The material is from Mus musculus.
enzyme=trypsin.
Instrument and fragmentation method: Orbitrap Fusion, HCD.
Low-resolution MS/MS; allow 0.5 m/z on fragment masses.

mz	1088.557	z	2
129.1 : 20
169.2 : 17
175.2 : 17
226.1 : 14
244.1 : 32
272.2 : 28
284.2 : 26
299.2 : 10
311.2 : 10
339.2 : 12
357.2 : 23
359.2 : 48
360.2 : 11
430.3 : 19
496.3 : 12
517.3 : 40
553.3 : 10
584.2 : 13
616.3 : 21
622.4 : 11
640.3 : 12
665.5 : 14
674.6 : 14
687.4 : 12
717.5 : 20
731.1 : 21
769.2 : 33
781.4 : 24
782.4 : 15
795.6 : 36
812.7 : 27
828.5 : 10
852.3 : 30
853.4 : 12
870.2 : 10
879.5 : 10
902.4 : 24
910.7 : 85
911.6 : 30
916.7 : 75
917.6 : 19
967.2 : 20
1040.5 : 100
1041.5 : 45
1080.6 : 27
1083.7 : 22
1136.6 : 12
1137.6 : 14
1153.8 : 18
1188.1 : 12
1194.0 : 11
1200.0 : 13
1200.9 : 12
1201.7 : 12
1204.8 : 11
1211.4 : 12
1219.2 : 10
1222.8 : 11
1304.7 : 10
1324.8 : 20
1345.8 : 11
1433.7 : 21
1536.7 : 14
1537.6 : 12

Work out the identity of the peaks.
y1 175.2
y3 359.2
y4 430.3
y5 517.3
y6 616.3
y7 687.4
y10 1040.5
y11 1153.8
y13 1324.8
y15 1536.7
y15^2 769.2
y16^2 812.7
y18^2 910.7
y19^2 967.2
b2 244.1
b3 357.2
b5 553.3
b6 640.3
b8 852.3
b11 1136.6
b2-18 226.1
b3-18 339.2
b6-18 622.4
y3 isotope 360.2
b8 isotope 853.4
y10 isotope 1041.5
y15 isotope 1537.6

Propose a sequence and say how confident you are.
1. ENLPVSPDGNLPQQAVSAPSR, probability 0.99

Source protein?
Apoptosis-stimulating of p53 protein 2 (Tp53bp2, Q8CG79), residues 323 to 343 (shared; other genes: 1).

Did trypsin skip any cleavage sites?
It has none.

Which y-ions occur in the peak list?
y1, y3, y4, y5, y6, y7, y10, y11, y13, y15, y16, y18 and y19.

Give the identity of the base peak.
The peak at m/z 1040.5 belongs to y10, i.e. the last 10 residues (PQQAVSAPSR), charge 1+.